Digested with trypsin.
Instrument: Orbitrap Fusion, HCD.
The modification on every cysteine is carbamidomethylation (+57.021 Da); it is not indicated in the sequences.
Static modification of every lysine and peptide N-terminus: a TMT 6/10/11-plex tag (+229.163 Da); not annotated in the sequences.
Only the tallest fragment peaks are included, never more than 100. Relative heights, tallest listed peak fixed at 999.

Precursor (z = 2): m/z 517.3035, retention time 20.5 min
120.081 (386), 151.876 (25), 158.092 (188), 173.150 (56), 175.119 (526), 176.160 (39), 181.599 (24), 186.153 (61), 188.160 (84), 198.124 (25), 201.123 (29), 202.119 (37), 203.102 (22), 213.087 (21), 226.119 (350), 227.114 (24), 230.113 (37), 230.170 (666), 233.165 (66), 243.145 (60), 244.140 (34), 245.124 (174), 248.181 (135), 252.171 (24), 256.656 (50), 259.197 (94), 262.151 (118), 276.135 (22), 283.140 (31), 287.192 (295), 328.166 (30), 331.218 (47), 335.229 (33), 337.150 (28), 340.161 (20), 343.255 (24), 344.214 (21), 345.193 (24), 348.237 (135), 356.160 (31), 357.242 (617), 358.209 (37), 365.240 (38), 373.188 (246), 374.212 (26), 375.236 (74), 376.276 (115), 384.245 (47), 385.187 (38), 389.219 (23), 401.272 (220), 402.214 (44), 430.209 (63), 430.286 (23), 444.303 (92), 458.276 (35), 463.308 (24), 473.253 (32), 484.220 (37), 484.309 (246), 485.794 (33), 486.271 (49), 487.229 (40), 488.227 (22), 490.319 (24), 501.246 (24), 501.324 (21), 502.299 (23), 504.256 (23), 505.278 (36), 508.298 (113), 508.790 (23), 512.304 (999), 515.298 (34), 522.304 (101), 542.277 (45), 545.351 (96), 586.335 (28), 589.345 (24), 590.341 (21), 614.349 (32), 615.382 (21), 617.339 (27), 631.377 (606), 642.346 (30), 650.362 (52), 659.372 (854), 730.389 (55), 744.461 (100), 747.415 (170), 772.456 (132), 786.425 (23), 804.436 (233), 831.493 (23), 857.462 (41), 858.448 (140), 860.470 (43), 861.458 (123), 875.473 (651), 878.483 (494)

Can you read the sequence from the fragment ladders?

The uncharged mass of the precursor at m/z 517.3035 (2+) is 1032.592 Da.

y series, C-terminal end first, starting from the mass of water plus a proton (19.018):
y1 175.119: +156.101 = R
y2 262.151: +87.032 = S
y3 375.236: +113.085 = L/I
y4 522.304: +147.068 = F
y5 650.362: +128.058 = Q
y6 747.415: +97.053 = P
MH+ minus the last y ion: 286.18 = G with the terminal +229.16

Reading the b ions from the N-terminus, with a proton (1.007) as the start:
b1 287.192: +286.185 = G with the terminal +229.16
b2 384.245: +97.053 = P
b3 512.304: +128.059 = Q
b4 659.372: +147.068 = F
b5 772.456: +113.084 = L/I
Remaining mass between the last b ion and MH+ - H2O: 243.13 = a gap that fits R + S (order open)

Peptide: GPQFISR | calculated mass: 1032.592 Da. The ladders do not distinguish L from I.

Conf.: very strong
Fragment matches: {"F immonium": 120.081, "y1-NH3": 158.092, "y1": 175.119, "int(PQ-CO)": 198.124, "int(IS)": 201.123, "int(PQ)": 226.119, "whole tag": 230.170, "y2-H2O": 244.140, "y2-NH3": 245.124, "a1": 259.197, "y2": 262.151, "int(QF)": 276.135, "b1": 287.192, "y3-NH3": 358.209, "int(PQF)": 373.188, "y6²⁺": 374.212, "y3": 375.236, "b2": 384.245, "int(QFI)": 389.219, "a3": 484.309, "int(PQFI)": 486.271, "y4-NH3": 505.278, "precursor-H2O²⁺": 508.298, "precursor-NH3²⁺": 508.790, "b3": 512.304, "y4": 522.304, "a4": 631.377, "b4-NH3": 642.346, "y5": 650.362, "b4": 659.372, "y6-NH3": 730.389, "a5": 744.461, "y6": 747.415, "b5": 772.456}